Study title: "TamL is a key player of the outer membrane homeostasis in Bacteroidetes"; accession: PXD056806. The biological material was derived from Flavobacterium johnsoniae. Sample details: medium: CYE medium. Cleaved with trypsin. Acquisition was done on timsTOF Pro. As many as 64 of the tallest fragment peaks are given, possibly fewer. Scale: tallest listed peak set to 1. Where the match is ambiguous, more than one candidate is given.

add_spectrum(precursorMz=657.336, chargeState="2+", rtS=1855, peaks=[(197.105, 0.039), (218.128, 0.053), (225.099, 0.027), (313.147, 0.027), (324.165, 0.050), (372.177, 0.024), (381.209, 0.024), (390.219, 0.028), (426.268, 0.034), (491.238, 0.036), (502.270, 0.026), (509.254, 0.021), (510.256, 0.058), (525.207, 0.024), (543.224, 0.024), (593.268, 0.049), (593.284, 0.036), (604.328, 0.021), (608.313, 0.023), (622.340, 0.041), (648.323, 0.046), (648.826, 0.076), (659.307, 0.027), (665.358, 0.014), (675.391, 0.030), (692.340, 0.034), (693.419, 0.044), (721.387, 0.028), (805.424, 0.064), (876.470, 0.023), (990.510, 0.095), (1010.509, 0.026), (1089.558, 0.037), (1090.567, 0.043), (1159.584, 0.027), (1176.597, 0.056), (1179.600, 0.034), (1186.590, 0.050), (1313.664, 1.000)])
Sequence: HSVNALVGTEMR (0.99)
PTMs: none | Share of listed intensity explained: 75% | Bond coverage: 7 of 11 | Protein: SusC-like TonB-dependent receptor (Fjoh_3802, A5FDB2) | Organism: Flavobacterium johnsoniae | Order not fixed by the main ion series: G8-R12
Fragment matches:
1313.66  precursor
990.51  y9
648.83  precursor-NH3++
805.42  y7
1176.60  y11
324.17  b3
593.27  y5
648.32  precursor-H2O++
1090.57  y10 isotope
622.34  b6
197.11  a2
1089.56  y10
491.24  b5-H2O
692.34  y6
721.39  b7
1159.58  y11-NH3
225.10  b2
876.47  y8
509.25  b5
604.33  b6-H2O